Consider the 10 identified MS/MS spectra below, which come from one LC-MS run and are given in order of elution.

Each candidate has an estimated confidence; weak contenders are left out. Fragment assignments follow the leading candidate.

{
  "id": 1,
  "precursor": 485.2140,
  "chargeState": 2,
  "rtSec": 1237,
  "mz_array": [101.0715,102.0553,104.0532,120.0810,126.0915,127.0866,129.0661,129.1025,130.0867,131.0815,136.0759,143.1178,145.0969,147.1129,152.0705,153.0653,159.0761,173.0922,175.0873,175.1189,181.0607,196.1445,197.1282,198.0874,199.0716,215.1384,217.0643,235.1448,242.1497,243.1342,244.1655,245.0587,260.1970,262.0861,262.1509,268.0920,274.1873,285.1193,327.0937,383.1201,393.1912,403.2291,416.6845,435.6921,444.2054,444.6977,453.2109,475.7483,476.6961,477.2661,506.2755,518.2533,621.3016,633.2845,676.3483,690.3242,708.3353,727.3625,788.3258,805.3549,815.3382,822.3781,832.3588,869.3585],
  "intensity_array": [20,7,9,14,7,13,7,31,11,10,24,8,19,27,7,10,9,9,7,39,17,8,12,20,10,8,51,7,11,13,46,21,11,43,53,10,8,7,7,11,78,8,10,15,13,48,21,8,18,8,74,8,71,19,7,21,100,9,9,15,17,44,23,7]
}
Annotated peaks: 175.12 y1; 262.15 y2; 393.19 y3; 506.28 y4; 621.30 y5; 708.34 y6; 822.38 y7; 262.09 b2; 690.32 y6-H2O; 805.35 y7-NH3; 198.09 b2-CH4SO; 245.06 b2-NH3; 285.12 b3-CH4SO; 453.21 precursor-CH4SO²⁺; 476.70 precursor-NH3²⁺; 104.05 Imm-M
Likeliest peptide: M[+15.9949]NSDLMSR - strong, 90%

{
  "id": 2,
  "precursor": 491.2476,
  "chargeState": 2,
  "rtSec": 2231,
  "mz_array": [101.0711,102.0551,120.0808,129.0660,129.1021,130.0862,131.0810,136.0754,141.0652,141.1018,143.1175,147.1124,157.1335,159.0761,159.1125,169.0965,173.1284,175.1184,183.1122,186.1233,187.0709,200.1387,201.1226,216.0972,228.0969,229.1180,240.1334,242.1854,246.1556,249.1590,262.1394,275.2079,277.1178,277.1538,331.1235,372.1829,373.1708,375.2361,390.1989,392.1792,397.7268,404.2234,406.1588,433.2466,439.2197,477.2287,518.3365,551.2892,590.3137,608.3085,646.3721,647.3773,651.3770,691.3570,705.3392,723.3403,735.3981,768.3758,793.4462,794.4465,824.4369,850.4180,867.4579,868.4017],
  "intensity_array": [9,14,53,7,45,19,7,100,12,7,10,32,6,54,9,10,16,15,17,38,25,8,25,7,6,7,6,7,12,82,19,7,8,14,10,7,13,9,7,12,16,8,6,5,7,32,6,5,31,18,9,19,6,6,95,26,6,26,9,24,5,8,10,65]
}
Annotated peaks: 147.11 y1; 262.14 y2; 390.20 y3; 477.23 y4; 590.31 y5; 705.34 y6; 868.40 y7; 277.15 b2; 392.18 b3; 129.10 y1-H2O; 130.09 y1-NH3; 372.18 y3-H2O; 373.17 y3-NH3; 249.16 a2; 173.13 int(LS-CO); 183.11 int(LS-H2O); 201.12 int(LS); 216.10 int(SQ); 229.12 int(DL); 331.12 int(SQD); 101.07 Imm-Q; 136.08 Imm-Y
Likeliest peptide: IYDLSQDK - very strong, 99%

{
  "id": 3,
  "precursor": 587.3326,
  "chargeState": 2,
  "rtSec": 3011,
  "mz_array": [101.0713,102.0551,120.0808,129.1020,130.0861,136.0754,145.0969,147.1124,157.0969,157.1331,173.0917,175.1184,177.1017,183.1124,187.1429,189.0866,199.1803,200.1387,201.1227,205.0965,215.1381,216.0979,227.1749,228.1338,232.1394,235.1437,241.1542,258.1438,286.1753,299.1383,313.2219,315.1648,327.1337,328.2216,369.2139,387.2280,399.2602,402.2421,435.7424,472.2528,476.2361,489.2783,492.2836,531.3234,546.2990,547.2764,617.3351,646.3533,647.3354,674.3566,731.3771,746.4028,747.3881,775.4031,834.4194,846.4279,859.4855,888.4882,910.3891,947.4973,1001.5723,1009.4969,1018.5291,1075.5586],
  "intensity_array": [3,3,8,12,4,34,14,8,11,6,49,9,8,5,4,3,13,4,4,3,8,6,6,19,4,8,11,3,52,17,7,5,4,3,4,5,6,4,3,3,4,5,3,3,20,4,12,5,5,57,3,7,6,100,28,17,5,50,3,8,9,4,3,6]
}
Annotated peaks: 175.12 y1; 232.14 y2; 402.24 y4; 489.28 y5; 546.30 y6; 617.34 y7; 674.36 y8; 775.40 y9; 888.49 y10; 1001.57 y11; 173.09 b2; 286.18 b3; 399.26 b4; 472.25 y5-NH3; 435.74 y10-H2O²⁺; 492.28 y11-H2O²⁺; 145.10 a2; 187.14 int(IT-CO); 199.18 int(II-CO); 215.14 int(IT); 216.10 int(AGS); 227.17 int(II); 228.13 int(GIG); 258.14 int(SGI); 315.16 int(GSGI); 328.22 int(IIT)
Likeliest peptide: TAIITGAGSGIGR - very strong, 99%
Likely also present: YYAEDLTAAR (2+, m/z 586.78): 327.13 b2; 531.32 y5; 646.35 y6; 846.43 y8; 1009.50 y9

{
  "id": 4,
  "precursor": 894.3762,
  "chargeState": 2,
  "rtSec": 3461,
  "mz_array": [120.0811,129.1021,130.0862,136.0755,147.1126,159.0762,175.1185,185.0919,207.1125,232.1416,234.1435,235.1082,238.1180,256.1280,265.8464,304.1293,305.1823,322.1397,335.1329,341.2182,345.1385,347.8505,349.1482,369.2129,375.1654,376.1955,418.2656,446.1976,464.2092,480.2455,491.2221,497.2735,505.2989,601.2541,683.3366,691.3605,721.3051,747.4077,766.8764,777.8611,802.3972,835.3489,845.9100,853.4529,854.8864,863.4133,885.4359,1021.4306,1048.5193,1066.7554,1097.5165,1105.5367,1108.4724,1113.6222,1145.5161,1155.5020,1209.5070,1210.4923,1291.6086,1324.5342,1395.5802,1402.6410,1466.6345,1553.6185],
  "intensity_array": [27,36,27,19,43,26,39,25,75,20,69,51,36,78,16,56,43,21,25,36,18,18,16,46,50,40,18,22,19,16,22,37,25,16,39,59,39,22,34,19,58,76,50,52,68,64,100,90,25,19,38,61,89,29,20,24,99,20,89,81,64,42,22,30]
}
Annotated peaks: 175.12 y1; 232.14 y2; 376.20 y4; 491.22 y5; 721.31 y7; 835.35 y8; 1021.43 y9; 1108.47 y10; 1209.51 y11; 1324.53 y12; 1395.58 y13; 1466.63 y14; 1553.62 y15; 235.11 b2; 322.14 b3; 464.21 b5; 304.13 b3-H2O; 375.17 b4-H2O; 446.20 b5-H2O; 207.11 a2; 345.14 int(NTE); 120.08 Imm-F
Likeliest peptide: SFSAADTSWNTEDSGGR - very strong, 99%

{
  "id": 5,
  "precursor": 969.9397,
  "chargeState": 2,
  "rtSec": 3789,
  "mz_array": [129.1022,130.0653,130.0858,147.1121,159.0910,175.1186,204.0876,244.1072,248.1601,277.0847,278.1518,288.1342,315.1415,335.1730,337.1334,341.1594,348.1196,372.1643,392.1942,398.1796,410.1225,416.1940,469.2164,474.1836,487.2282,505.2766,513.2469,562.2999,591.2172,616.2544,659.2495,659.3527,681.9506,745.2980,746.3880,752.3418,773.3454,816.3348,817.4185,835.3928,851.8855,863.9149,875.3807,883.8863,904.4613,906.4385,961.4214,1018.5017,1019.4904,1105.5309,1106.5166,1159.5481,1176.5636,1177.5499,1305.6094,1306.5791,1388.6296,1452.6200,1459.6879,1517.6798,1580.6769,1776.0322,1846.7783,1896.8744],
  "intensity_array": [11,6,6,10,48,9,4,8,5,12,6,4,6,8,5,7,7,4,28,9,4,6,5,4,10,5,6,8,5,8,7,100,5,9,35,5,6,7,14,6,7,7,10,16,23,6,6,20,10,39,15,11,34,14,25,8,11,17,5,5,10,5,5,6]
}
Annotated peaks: 147.11 y1; 278.15 y2; 335.17 y3; 392.19 y4; 505.28 y5; 562.30 y6; 659.35 y7; 746.39 y8; 817.42 y9; 904.46 y10; 1018.50 y11; 1105.53 y12; 1176.56 y13; 1305.61 y14; 1452.62 y15; 1580.68 y17; 883.89 y18²⁺; 416.19 b4; 487.23 b5; 129.10 y1-H2O; 130.09 y1-NH3; 1159.55 y13-NH3; 1459.69 y16-CH4SO; 875.38 y18-NH3²⁺; 341.16 b3-H2O; 398.18 b4-H2O; 469.22 b5-H2O; 616.25 b6-H2O; 745.30 b7-H2O; 816.33 b8-H2O; 961.42 precursor-NH3²⁺; 244.11 int(WG); 277.08 int(M[+15.9949]E); 288.13 int(TW); 315.14 int(WGA); 348.12 int(AM[+15.9949]E); 513.25 int(PGLGGM); 159.09 Imm-W
Likeliest peptide: ATWGAM[+15.9949]EASNSASPGLGGMK - very strong, 99%

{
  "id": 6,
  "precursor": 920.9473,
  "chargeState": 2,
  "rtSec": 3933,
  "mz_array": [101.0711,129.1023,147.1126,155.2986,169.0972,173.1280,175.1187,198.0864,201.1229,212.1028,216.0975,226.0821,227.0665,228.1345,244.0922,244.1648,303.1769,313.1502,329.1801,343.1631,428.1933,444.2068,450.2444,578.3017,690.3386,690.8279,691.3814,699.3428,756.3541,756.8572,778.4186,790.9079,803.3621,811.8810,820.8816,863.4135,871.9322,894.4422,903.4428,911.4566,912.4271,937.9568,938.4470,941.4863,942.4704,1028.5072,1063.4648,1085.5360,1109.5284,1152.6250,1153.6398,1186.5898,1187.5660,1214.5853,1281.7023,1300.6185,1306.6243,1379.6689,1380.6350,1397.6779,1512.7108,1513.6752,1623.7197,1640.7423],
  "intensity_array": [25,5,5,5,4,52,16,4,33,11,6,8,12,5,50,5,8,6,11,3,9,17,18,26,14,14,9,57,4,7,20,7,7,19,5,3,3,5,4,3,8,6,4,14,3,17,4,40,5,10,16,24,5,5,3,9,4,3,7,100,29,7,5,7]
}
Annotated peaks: 175.12 y1; 303.18 y2; 450.24 y3; 578.30 y4; 691.38 y5; 778.42 y6; 941.49 y7; 1028.51 y8; 1085.54 y9; 1186.59 y10; 1300.62 y11; 1397.68 y12; 699.34 y12²⁺; 1512.71 y13; 756.86 y13²⁺; 1640.74 y14; 820.88 y14²⁺; 201.12 b2; 329.18 b3; 444.21 b4; 756.35 b7; 1063.46 b10; 1379.67 y12-H2O; 1380.64 y12-NH3; 690.34 y12-H2O²⁺; 690.83 y12-NH3²⁺; 1623.72 y14-NH3; 811.88 y14-H2O²⁺; 173.13 a2; 912.43 precursor-NH3²⁺; 198.09 int(NT-H2O); 212.10 int(PN); 216.10 int(NT); 228.13 int(VQ); 244.09 int(QD); 313.15 int(PNT); 343.16 int(VQD); 101.07 Imm-Q
Likeliest peptide: TVQDPNTGSYSIQFQR - very strong, 99%

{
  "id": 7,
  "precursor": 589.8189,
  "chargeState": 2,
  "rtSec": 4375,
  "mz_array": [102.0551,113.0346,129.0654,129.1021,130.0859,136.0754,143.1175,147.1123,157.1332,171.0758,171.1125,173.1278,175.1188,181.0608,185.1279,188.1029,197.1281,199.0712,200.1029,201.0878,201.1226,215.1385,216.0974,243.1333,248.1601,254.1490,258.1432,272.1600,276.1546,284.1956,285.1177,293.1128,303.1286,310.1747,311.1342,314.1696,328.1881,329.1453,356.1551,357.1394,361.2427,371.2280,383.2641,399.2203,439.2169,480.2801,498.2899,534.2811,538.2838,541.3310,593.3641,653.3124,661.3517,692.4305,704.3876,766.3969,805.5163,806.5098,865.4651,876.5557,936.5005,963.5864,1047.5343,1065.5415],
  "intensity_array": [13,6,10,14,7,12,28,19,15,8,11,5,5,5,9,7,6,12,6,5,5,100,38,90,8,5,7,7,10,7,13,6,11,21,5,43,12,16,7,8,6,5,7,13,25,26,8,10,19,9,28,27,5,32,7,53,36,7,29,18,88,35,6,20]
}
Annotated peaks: 147.11 y1; 276.15 y2; 439.22 y3; 538.28 y4; 653.31 y5; 766.40 y6; 865.47 y7; 936.50 y8; 1065.54 y9; 243.13 b2; 314.17 b3; 129.10 y1-H2O; 130.09 y1-NH3; 258.14 y2-H2O; 1047.53 y9-H2O; 215.14 a2; 143.12 int(AV-CO); 171.11 int(AV); 201.09 int(EA); 284.20 int(AVL); 293.11 int(YE); 328.19 int(VLD); 399.22 int(AVLD); 102.06 Imm-E; 136.08 Imm-Y
Likeliest peptide: LEAVLDVYEK - very strong, 99%
Likely also present: TNSALVIGIYK (2+, m/z 589.84): 216.10 b2; 303.13 b3; 310.17 y2; 480.28 y4; 593.36 y5; 692.43 y6; 805.52 y7; 876.56 y8; 963.59 y9

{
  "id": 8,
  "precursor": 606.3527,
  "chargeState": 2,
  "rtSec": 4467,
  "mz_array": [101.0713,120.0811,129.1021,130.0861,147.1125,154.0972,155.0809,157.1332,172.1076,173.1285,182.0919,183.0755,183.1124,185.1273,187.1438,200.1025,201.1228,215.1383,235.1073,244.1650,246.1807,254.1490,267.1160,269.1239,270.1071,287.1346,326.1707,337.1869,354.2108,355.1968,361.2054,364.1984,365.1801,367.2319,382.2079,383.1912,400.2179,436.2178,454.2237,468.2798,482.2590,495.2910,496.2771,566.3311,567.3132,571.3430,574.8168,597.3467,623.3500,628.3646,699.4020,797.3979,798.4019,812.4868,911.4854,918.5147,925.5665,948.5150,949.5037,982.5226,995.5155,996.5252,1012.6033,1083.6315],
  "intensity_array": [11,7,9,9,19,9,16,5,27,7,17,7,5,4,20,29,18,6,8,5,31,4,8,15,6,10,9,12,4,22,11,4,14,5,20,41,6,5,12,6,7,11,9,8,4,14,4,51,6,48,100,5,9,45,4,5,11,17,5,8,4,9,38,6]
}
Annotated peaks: 147.11 y1; 246.18 y2; 361.21 y3; 571.34 y5; 628.36 y6; 699.40 y7; 812.49 y8; 925.57 y9; 1012.60 y10; 1083.63 y11; 200.10 b2; 287.13 b3; 400.22 b4; 129.10 y1-H2O; 130.09 y1-NH3; 182.09 b2-H2O; 183.08 b2-NH3; 269.12 b3-H2O; 270.11 b3-NH3; 382.21 b4-H2O; 383.19 b4-NH3; 495.29 b5-H2O; 496.28 b5-NH3; 566.33 b6-H2O; 567.31 b6-NH3; 623.35 b7-H2O; 948.52 b10-H2O; 949.50 b10-NH3; 101.07 a1; 172.11 a2; 597.35 precursor-H2O²⁺; 155.08 int(GP); 157.13 int(IA-CO); 173.13 int(SL-CO); 183.11 int(SL-H2O); 185.13 int(IA); 201.12 int(SL); 326.17 int(PLD)
Likeliest peptide: QASLIAGPLDVK - very strong, 99%

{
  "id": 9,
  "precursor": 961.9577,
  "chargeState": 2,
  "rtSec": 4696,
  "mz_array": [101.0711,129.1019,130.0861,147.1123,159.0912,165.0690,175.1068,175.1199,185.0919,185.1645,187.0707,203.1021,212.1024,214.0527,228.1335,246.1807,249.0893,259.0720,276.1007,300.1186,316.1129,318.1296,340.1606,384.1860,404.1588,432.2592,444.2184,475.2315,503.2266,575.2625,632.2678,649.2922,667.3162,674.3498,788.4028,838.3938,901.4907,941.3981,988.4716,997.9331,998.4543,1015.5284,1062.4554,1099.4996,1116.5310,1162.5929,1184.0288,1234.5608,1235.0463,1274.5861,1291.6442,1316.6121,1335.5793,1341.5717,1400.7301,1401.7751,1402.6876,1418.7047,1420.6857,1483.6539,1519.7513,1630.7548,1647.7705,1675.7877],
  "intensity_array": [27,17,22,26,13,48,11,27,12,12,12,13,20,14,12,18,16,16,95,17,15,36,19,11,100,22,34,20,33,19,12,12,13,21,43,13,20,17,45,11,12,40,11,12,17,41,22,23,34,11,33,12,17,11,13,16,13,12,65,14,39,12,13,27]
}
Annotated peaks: 147.11 y1; 246.18 y2; 432.26 y3; 788.40 y6; 901.49 y7; 1015.53 y8; 1162.59 y9; 1291.64 y10; 1420.69 y11; 1519.75 y12; 276.10 b2; 404.16 b3; 503.23 b4; 632.27 b5; 129.10 y1-H2O; 130.09 y1-NH3; 212.10 b2-CH4SO; 259.07 b2-NH3; 340.16 b3-CH4SO; 475.23 a4; 228.13 int(QV); 101.07 Imm-Q; 159.09 Imm-W
Likeliest peptide: M[+15.9949]QQVEEFNINNQWVK - very strong, 99%

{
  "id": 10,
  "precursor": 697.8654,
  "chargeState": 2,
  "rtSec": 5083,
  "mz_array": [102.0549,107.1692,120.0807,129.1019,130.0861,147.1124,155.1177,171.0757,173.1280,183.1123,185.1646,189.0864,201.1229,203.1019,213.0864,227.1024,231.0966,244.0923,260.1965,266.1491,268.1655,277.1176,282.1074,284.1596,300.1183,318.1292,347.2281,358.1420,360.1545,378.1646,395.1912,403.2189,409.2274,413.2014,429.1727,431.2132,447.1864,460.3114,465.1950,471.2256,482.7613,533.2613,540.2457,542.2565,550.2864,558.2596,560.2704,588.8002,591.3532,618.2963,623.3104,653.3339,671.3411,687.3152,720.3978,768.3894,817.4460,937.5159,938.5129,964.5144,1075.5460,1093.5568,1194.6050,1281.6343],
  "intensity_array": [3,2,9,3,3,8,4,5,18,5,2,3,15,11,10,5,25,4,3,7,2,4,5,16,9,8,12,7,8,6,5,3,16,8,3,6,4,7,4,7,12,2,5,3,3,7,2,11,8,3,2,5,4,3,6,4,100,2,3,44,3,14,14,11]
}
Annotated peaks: 147.11 y1; 260.20 y2; 347.23 y3; 460.31 y4; 591.35 y5; 720.40 y6; 817.45 y7; 409.23 y7²⁺; 964.51 y8; 482.76 y8²⁺; 1093.56 y9; 1194.61 y10; 1281.63 y11; 201.12 b2; 431.21 b4; 129.10 y1-H2O; 130.09 y1-NH3; 1075.55 y9-H2O; 588.80 y10-H2O²⁺; 183.11 b2-H2O; 284.16 b3-H2O; 413.20 b4-H2O; 560.27 b5-H2O; 173.13 a2; 403.22 a4; 171.08 int(ST-H2O); 189.09 int(ST); 203.10 int(TE-CO); 213.09 int(TE-H2O); 227.10 int(PE); 231.10 int(TE); 277.12 int(EF); 300.12 int(STE-H2O); 318.13 int(STE); 358.14 int(PEM); 360.15 int(TEF-H2O); 378.16 int(TEF); 465.20 int(STEF); 471.23 int(PEML); 558.26 int(PEMLS); 671.34 int(PEMLSI); 102.05 Imm-E; 120.08 Imm-F
Likeliest peptide: LSTEFPEMLSIK - very strong, 99%

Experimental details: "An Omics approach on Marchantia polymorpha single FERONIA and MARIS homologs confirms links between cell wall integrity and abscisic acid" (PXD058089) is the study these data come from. Source species: Marchantia polymorpha. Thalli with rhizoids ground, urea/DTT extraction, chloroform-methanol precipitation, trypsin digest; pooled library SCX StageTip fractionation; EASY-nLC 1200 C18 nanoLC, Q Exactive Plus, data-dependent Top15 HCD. Conditions of this sample: run type: fraction series; material: thallus with rhizoids; pooled conditions: Tak-1, Tak-2, Mpfer-1, Mpmri-1; extract: strong cation exchange fractionation; fraction: SCX fraction 5. Digested with trypsin. The fragmentation method was HCD, and the measurements were made on Q Exactive Plus.